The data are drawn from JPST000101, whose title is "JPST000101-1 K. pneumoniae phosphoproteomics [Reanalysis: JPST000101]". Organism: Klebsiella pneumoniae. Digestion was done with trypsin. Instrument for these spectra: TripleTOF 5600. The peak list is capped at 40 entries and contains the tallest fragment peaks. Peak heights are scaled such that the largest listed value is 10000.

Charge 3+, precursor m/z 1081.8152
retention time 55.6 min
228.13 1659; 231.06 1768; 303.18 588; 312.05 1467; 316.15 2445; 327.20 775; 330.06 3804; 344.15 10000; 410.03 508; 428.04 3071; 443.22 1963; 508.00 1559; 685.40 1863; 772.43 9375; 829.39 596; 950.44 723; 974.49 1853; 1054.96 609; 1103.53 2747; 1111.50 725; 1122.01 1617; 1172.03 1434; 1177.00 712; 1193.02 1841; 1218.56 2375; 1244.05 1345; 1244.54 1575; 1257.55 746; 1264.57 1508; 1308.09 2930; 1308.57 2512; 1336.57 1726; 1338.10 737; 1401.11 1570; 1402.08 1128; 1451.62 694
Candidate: DDIVWTYSGVRPLC(+305.07)DDESDSPQAITR
Conf.: 0.35
Identified fragments:
231.06,b2
316.15,a3
344.15,b3
443.22,b4
685.40,y6
772.43,y7
974.49,y9
1103.53,y10
1218.56,y11
1257.55,y20 2+
1308.09,y21 2+
1401.11,y22 2+